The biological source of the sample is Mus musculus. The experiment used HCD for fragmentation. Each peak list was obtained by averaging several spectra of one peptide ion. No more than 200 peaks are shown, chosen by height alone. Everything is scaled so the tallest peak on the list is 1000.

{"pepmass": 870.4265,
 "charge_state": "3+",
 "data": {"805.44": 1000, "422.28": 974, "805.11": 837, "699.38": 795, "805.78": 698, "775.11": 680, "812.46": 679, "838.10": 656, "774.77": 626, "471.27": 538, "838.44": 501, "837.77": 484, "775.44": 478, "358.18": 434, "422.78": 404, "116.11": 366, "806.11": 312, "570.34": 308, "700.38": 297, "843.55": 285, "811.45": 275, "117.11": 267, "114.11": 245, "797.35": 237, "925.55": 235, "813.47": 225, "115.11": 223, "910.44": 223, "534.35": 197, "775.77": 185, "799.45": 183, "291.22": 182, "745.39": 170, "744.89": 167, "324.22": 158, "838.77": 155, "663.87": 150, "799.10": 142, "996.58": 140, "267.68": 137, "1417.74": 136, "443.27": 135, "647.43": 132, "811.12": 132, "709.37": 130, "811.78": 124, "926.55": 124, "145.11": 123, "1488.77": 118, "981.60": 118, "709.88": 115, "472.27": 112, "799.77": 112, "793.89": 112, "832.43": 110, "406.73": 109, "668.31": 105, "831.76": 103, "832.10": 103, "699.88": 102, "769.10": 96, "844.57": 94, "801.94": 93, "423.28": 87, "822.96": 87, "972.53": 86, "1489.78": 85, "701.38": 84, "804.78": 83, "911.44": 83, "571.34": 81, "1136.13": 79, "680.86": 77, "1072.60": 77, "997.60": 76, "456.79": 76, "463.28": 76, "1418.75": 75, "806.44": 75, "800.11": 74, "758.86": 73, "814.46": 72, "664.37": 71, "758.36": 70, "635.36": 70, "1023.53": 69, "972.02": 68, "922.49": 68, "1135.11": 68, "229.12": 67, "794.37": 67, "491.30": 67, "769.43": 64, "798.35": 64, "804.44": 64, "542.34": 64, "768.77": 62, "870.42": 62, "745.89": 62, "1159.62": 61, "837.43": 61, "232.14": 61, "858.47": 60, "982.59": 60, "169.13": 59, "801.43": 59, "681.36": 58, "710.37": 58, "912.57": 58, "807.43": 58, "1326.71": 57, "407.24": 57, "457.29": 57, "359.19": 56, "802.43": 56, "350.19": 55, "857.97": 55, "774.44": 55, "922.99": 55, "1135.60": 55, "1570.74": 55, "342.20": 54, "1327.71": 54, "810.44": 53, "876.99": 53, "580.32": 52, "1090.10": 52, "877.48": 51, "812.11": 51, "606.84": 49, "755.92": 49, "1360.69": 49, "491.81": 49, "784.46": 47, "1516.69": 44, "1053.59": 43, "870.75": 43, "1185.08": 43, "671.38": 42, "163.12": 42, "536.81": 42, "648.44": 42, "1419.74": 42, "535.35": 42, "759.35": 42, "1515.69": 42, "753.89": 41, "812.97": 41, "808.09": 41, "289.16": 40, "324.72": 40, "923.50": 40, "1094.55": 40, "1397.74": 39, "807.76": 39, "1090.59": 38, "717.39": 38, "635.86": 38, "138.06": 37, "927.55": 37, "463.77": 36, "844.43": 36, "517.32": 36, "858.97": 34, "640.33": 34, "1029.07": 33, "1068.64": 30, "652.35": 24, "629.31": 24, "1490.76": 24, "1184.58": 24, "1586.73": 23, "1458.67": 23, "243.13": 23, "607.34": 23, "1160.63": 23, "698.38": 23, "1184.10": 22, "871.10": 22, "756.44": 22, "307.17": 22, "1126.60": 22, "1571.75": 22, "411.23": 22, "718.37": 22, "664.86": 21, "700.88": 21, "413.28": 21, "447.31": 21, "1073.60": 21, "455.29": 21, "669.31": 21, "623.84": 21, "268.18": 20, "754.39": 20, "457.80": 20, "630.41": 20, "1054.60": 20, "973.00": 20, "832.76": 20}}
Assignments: [(422.28, "y6^2+"), (699.38, "b6-H3PO4"), (812.46, "b7-H3PO4"), (838.10, "p-H3PO4^3+ isotope"), (471.27, "b4-H3PO4"), (838.44, "p-H3PO4^3+ 2nd isotope"), (837.77, "p-H3PO4^3+"), (358.18, "b3-H3PO4"), (422.78, "y6^2+ isotope"), (116.11, "tag reporter"), (570.34, "b5-H3PO4"), (700.38, "b6-H3PO4 isotope"), (843.55, "y6"), (117.11, "tag reporter"), (114.11, "tag reporter"), (797.35, "b6"), (925.55, "b8-H3PO4"), (813.47, "b7-H3PO4 isotope"), (115.11, "tag reporter"), (910.44, "b7"), (534.35, "y3"), (291.22, "y1"), (745.39, "y14-H3PO4^2+ isotope"), (744.89, "y14-H3PO4^2+"), (324.22, "y4^2+"), (838.77, "p-H3PO4^3+ 3rd isotope"), (996.58, "b9-H3PO4"), (267.68, "y3^2+"), (1417.74, "y13-H3PO4"), (647.43, "y4"), (709.37, "y13-H3PO4^2+"), (926.55, "b8-H3PO4 isotope"), (145.11, "intact tag"), (1488.77, "y14-H3PO4"), (709.88, "y13-H3PO4^2+ isotope"), (472.27, "b4-H3PO4 isotope"), (793.89, "y14^2+"), (668.31, "b5"), (844.57, "y6 isotope"), (801.94, "y15-H3PO4^2+ isotope"), (423.28, "y6^2+ 2nd isotope"), (972.53, "y18-H3PO4^2+ isotope"), (1489.78, "y14-H3PO4 isotope"), (701.38, "b6-H3PO4 2nd isotope"), (911.44, "b7 isotope"), (571.34, "b5-H3PO4 isotope"), (680.86, "y12-H3PO4^2+"), (1072.60, "y8-H3PO4"), (997.60, "b9-H3PO4 isotope"), (456.79, "y7-H3PO4^2+"), (1418.75, "y13-H3PO4 isotope"), (758.86, "y13^2+ isotope"), (814.46, "b7-H3PO4 2nd isotope"), (758.36, "y13^2+"), (1023.53, "b8"), (972.02, "y18-H3PO4^2+"), (922.49, "y17-H3PO4^2+"), (229.12, "VE internal"), (798.35, "b6 isotope"), (870.42, "p^3+"), (745.89, "y14-H3PO4^2+ 2nd isotope"), (232.14, "b1"), (858.47, "y16-H3PO4^2+ isotope"), (801.43, "y15-H3PO4^2+"), (681.36, "y12-H3PO4^2+ isotope"), (710.37, "y13-H3PO4^2+ 2nd isotope"), (912.57, "y7-H3PO4"), (457.29, "y7-H3PO4^2+ isotope"), (359.19, "b3-H3PO4 isotope"), (802.43, "y15-H3PO4^2+ 2nd isotope"), (857.97, "y16-H3PO4^2+"), (922.99, "y17-H3PO4^2+ isotope"), (342.20, "IVE internal"), (580.32, "y9-H3PO4^2+"), (1053.59, "b10-H3PO4"), (870.75, "p^3+ isotope"), (536.81, "y8-H3PO4^2+"), (648.44, "y4 isotope"), (1419.74, "y13-H3PO4 2nd isotope"), (535.35, "y3 isotope"), (289.16, "b2"), (324.72, "y4^2+ isotope"), (923.50, "y17-H3PO4^2+ 2nd isotope"), (927.55, "b8-H3PO4 2nd isotope"), (517.32, "y3-NH3"), (858.97, "y16-H3PO4^2+ 2nd isotope"), (640.33, "a5"), (652.35, "y11-H3PO4^2+"), (629.31, "y9^2+"), (1490.76, "y14-H3PO4 2nd isotope"), (243.13, "EL internal"), (871.10, "p^3+ 2nd isotope"), (413.28, "y6-H2O^2+"), (447.31, "y2"), (1073.60, "y8-H3PO4 isotope"), (455.29, "IVEL internal"), (669.31, "b5 isotope"), (623.84, "y10-H3PO4^2+"), (268.18, "y3^2+ isotope"), (457.80, "y7-H3PO4^2+ 2nd isotope"), (630.41, "y4-NH3"), (1054.60, "b10-H3PO4 isotope")]
Top hit: (itraq4)-SGS(ph)IVELLAGGGSSC(cam)S(ph)PVLSRK(itraq4)
P(correct): 98%
Elemental formula: C98[13C]6H183N29[15N]2O40P2S
Bonds covered: 13 of 21
Source protein: Huntingtin (Htt, P42859)
Location: 396-417
Taxon: Mus musculus